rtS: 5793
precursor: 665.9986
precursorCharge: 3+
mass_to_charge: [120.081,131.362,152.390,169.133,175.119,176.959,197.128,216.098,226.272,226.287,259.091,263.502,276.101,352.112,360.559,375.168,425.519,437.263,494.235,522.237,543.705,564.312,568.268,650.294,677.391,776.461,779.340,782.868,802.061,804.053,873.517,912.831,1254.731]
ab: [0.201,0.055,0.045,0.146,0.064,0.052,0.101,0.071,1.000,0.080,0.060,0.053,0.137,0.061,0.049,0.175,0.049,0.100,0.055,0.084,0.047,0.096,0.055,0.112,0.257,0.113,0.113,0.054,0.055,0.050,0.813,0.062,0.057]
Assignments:
  175.119 y1 +R
  564.312 y4 +EFL
  677.391 y5 +I
  776.461 y6 +V
  873.517 y7 +P
  437.263 y7++
  276.101 b2 +M[+15.9949]Q
  375.168 b3 +V
  522.237 b4 +F
  650.294 b5 +Q
  779.340 b6 +E
  169.133 int PV-CO
  197.128 int PV
  216.098 int SQ
  259.091 int EE
  120.081 imm. F
ID: M[+15.9949]QVFQEESQPVIEFLR (near certain)
Molecular formula: C89H138N22O28S; Backbone bonds with an ion: 10 of 15; From protein: Guanylate kinase 1 (CHLRE_08g377350v5, A0A2K3DHS7); Protein's organism: Chlamydomonas reinhardtii; Order not shown by the fragments: M1-Q2, E7-Q9, E13-L15

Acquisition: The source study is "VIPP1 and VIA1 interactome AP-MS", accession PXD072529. Species in the dataset: Synechocystis sp. PCC 6803 and Chlamydomonas reinhardtii. The study identifies interaction partners of the chloroplast protein VIA1 and the thylakoid remodelling factor VIPP1, using FLAG and anti-VIPP1 co-immunoprecipitation with mass spectrometry in Chlamydomonas reinhardtii under standard and high light, in wild type and via1 backgrounds, with bead-only or untagged controls. A FLAG IP of a tagged VIA1 ortholog in Synechocystis sp. PCC 6803 tests conservation. Recorded for this sample: extract: co-immunoprecipitation eluate, in-gel trypsin digest. Cleaved with trypsin. Fragmented using HCD.